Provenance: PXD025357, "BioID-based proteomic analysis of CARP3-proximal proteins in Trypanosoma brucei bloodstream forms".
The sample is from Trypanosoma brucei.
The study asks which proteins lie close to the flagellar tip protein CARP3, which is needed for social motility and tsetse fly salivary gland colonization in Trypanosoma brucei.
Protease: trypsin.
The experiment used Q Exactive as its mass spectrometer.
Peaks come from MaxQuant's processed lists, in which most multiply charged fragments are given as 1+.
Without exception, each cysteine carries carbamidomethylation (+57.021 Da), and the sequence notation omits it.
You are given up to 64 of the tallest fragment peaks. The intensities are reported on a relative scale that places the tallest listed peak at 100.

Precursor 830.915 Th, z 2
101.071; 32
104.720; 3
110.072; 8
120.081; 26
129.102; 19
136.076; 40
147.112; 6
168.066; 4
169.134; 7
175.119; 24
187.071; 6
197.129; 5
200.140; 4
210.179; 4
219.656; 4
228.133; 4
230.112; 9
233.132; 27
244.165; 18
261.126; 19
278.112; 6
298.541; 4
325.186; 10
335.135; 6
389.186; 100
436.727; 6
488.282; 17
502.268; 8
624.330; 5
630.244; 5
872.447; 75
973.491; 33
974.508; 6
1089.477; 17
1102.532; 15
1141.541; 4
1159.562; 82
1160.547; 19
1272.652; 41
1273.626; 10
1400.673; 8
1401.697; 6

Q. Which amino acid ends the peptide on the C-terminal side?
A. The residue is arginine (R).

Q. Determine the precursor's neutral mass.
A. In daltons, 1659.815, from (m/z − 1.00728) × 2.

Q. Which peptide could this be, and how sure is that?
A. M[Oxidation]LQLGETPTADEALR 99%

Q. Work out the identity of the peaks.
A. 175.119 -> y(1), 488.282 -> y(4), 872.447 -> y(8), 436.727 -> y(8)++, 973.491 -> y(9), 1102.532 -> y(10), 1159.562 -> y(11), 1272.652 -> y(12), 261.126 -> b(2), 389.186 -> b(3), 502.268 -> b(4), 1141.541 -> y(11)-H2O, 197.129 -> b(2)-CH4SO, 325.186 -> b(3)-CH4SO, 233.132 -> a(2), 187.071 -> internal-GE, 101.071 -> imm(Q)